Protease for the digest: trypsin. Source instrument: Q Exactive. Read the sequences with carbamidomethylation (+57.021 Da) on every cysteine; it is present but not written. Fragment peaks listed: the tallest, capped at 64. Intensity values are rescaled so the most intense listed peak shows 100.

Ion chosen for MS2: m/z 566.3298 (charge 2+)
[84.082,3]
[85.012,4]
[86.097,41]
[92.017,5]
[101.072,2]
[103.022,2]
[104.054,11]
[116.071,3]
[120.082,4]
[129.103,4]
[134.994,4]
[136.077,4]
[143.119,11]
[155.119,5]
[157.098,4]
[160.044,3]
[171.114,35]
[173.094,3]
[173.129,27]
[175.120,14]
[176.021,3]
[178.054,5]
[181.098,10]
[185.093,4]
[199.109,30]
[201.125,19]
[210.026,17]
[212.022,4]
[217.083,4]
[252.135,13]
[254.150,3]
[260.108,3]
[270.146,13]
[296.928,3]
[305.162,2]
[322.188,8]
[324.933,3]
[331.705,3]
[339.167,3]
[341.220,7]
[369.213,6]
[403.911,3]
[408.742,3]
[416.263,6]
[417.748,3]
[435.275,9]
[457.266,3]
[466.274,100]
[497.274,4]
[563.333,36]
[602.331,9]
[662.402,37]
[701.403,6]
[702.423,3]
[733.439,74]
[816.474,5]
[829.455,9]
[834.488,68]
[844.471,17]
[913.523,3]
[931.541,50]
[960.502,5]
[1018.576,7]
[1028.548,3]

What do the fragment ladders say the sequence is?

Charge 2+ and m/z 566.3298 put the neutral mass of the precursor at 1130.645 Da.

y series, C-terminal end first, starting from the mass of water plus a proton (19.018):
y1 175.120: +156.102 = R
y2 322.188: +147.068 = F
y3 435.275: +113.087 = L/I
y4 563.333: +128.058 = Q
y5 662.402: +99.069 = V
y6 733.439: +71.037 = A
y7 834.488: +101.049 = T
y8 931.541: +97.053 = P
y9 1018.576: +87.035 = S
How far from the last y ion to MH+? 113.08 = L/I

The matching sequence is LSPTAVQIFR, which has a calculated mass of 1130.645 Da. Caveat: nothing in these steps tells L from I.

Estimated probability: 99%
Marked peaks: 175.120 y1, 322.188 y2, 435.275 y3, 563.333 y4, 662.402 y5, 331.705 y5 2+, 733.439 y6, 834.488 y7, 417.748 y7 2+, 931.541 y8, 466.274 y8 2+, 1018.576 y9, 201.125 b2, 305.162 y2-NH3, 816.474 y7-H2O, 408.742 y7-H2O 2+, 913.523 y8-H2O, 457.266 y8-H2O 2+, 173.129 a2, 143.119 internal AV-CO, 157.098 internal SP-CO, 171.114 internal AV, 173.094 internal TA, 181.098 internal PT-H2O, 185.093 internal SP, 199.109 internal PT, 252.135 internal PTA-H2O, 270.146 internal PTA, 341.220 internal VQI, 369.213 internal PTAV, 497.274 internal PTAVQ, 86.097 imm L/I, 101.072 imm Q, 120.082 imm F